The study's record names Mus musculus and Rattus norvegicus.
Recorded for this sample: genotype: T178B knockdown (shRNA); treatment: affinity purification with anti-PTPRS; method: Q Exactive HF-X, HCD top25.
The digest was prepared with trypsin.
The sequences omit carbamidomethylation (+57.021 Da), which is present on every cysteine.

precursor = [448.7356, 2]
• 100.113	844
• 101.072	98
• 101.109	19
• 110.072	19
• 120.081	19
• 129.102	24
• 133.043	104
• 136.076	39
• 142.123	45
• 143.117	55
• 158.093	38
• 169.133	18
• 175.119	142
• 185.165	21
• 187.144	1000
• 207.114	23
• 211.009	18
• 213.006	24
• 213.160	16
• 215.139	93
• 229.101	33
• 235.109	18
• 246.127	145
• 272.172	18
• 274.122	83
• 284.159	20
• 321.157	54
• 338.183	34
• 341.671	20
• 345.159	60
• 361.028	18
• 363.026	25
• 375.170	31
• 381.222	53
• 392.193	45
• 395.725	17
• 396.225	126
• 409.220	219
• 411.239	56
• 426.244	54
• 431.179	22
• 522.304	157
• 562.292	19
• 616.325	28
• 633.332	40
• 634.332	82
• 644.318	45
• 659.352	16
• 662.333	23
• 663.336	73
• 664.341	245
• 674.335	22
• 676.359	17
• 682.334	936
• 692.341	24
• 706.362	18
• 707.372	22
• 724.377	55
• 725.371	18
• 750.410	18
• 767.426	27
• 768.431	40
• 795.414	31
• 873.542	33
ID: TICLAYR (about even); or TICIAYR (about even)
Measured neutral mass: 895.457 Da
Annotated peaks (best match):
- imm. C(cam), 133.043
- imm. Y, 136.076
- y1-NH3, 158.093
- y1, 175.119
- a2, 187.144
- internal AY-CO, 207.114
- b2, 215.139
- internal AY, 235.109
- internal IC-CO, 246.127
- internal IC, 274.122
- y2-NH3, 321.157
- y2, 338.183
- y5(2+), 341.671
- internal CLA, 345.159
- b3, 375.170
- y3-NH3, 392.193
- y3, 409.220
- y4, 522.304
- y5, 682.334
- y6, 795.414